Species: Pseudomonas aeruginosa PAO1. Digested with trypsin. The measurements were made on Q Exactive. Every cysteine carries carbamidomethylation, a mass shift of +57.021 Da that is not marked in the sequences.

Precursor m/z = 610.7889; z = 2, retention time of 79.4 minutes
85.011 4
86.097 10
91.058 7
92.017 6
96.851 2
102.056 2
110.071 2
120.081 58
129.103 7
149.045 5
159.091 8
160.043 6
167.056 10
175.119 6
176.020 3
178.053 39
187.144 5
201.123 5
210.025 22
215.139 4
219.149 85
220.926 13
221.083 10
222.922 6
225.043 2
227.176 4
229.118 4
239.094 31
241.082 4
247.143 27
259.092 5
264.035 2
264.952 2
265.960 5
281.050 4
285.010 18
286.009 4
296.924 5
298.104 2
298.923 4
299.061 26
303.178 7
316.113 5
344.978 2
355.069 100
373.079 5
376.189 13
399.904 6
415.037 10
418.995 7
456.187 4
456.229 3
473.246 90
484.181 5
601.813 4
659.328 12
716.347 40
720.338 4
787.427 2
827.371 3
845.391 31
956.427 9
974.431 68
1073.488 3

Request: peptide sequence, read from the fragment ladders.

Charge 2+ and m/z 610.7889 put the neutral mass of the precursor at 1219.563 Da.

The y series is read from the C-terminus and starts from water plus a proton (19.018):
y1 175.119: +156.101 = R
y 473.246: +298.127 = a stretch of undetermined residues
y 659.328: +186.082 = W
y 716.347: +57.019 = G
y 974.431: +258.084 = tentatively E + E
y 1073.488: +99.057 = V
Subtracting the last y ion from MH+: 147.08 = F

b series, N-terminal residue first, counted from a proton (1.007):
b2 247.143: +246.136 = a gap consistent with F + V
b3 376.189: +129.046 = E
b 845.391: +469.202 = a stretch of undetermined residues

b 376.189 plus y 716.347 differs from the neutral mass plus two protons by 129.04 = E
b 845.391 plus y 473.246 differs from the neutral mass plus two protons by 97.06 = P
b 845.391 plus y 175.119 differs from the neutral mass plus two protons by 201.07 = a gap consistent with N + S

These steps get as far as FVEEGWP[201.07 Da]R, leaving the gaps open.

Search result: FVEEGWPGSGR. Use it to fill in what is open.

Gap 201.07 -> GSG (201.075)
Whole peptide: calculated 1219.562 Da, measured 1219.563.

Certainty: confident, 99%
Ions assigned:
- 102.056: imm E
- 120.081: imm F
- 159.091: imm W
- 175.119: y1
- 201.123: internal VE-CO
- 219.149: a2
- 229.118: internal VE
- 241.082: internal EE-H2O
- 247.143: b2
- 259.092: internal EE
- 298.104: internal EEG-H2O
- 316.113: internal EEG
- 376.189: b3
- 473.246: y5
- 659.328: y6
- 716.347: y7
- 827.371: b7-H2O
- 845.391: b7
- 956.427: y9-H2O
- 974.431: y9
- 1073.488: y10